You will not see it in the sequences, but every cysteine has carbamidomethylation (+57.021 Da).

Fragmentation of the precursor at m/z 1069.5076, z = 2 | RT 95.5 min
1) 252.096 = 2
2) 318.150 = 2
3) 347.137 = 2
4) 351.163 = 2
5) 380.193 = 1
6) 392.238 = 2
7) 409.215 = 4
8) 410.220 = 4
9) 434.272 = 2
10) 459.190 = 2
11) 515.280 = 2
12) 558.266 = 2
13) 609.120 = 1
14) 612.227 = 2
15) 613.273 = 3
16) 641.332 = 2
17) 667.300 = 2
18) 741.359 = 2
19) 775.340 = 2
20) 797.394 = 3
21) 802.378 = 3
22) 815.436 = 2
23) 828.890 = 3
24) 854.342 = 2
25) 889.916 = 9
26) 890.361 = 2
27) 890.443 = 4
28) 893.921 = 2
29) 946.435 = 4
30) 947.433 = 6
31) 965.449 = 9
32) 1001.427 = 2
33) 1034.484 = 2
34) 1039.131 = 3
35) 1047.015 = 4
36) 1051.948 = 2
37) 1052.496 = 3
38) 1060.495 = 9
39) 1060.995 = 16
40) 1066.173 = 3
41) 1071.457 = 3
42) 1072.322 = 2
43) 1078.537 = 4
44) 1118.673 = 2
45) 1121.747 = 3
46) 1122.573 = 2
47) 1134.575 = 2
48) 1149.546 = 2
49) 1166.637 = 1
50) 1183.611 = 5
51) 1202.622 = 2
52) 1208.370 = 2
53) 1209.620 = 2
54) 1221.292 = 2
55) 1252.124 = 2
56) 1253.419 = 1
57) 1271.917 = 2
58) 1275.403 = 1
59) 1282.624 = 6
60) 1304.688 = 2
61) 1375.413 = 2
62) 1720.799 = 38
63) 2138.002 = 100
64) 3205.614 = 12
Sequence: VFNGPPEDGFIYYMVFSR - strong
Modified residues: none
Chemical formula: C102H140N22O27S
Mass error: +1.3 ppm
Cleavages seen: 8 of 17
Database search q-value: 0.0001
Neutral mass: 2137.001 Da
Interpreted peaks:
| m/z | ion |
|---|---|
| 409.215 | y3 |
| 741.359 | b7 |
| 802.378 | y6 |
| 946.435 | y16++ |
| 947.433 | y7-H2O |
| 965.449 | y7 |
| 1060.995 | prec-NH3++ |
| 1078.537 | y8 |
| 1282.624 | y10 |
| 1720.799 | y14 |
| 2138.002 | prec |

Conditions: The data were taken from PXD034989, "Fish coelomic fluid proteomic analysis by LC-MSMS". Digested with trypsin. The instrument was timsTOF Pro.